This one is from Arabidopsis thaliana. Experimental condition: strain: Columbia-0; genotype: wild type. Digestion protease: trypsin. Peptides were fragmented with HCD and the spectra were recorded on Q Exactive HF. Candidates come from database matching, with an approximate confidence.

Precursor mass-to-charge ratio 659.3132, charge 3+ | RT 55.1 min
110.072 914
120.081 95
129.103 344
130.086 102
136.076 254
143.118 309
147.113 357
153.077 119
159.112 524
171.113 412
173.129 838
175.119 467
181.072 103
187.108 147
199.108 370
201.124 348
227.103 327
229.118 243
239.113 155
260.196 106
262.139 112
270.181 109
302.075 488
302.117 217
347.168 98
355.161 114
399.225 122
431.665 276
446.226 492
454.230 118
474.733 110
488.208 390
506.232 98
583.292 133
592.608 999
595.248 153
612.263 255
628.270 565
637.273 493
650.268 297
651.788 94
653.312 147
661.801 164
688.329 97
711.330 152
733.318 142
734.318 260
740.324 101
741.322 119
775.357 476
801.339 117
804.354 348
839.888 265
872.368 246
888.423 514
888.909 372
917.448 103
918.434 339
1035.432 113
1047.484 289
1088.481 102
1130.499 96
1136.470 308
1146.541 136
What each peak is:
175.119	y1 +R
347.168	y3 +GD
583.292	y5 +HV
474.733	y8^2 +VEH
612.263	y10^2 +C[Carbamidomethyl]N[Deamidated]
661.801	y11^2 +V
711.330	y12^2 +V
775.357	y14^2 +GA
839.888	y15^2 +E
888.423	y16^2 +P
592.608	y16^3
201.124	b2 +SI
688.329	b13-H2O^2
173.129	a2
270.181	a3
653.312	parent-H2O^3
355.161	int PEGA
454.230	int PEGAV
110.072	imm. H
Proposed peptide: SIPEGAVVC[Carbamidomethyl]N[Deamidated]VEHHVGDR
Estimated probability: 95%
Other contenders: none found
PTMs: carbamidomethylation on C9 and deamidation on N10
Elemental formula: C82H130N26O29S
Bond coverage: 10 of 17
Protein match: Large ribosomal subunit protein uL2z (RPL8A, P46286)
Protein's organism: Arabidopsis thaliana